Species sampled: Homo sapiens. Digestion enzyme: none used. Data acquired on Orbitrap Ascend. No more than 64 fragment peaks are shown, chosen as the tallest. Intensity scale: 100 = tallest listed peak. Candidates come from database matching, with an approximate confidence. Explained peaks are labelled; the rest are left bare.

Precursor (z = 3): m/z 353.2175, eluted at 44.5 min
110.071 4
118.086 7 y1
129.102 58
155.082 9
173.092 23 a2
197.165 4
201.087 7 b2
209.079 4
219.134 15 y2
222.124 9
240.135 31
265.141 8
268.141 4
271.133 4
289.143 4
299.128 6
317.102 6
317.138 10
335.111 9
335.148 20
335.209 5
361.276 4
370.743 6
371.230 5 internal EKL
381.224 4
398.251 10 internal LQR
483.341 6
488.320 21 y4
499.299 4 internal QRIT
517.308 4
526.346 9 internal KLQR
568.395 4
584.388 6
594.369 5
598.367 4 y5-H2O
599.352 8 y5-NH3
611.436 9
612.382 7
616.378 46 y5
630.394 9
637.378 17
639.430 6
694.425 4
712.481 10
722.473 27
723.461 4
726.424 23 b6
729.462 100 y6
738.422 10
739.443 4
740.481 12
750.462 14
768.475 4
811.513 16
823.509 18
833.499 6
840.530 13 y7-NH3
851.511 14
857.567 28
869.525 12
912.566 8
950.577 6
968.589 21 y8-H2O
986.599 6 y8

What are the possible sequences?
AEKLQRITV (near certain, 99%)

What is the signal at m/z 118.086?
Ion y1 is the peak at m/z 118.086: the last residue (V), charge 1+.

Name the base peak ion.
The ion at m/z 729.462 is y6, corresponding to the last 6 residues (LQRITV), charge 1+.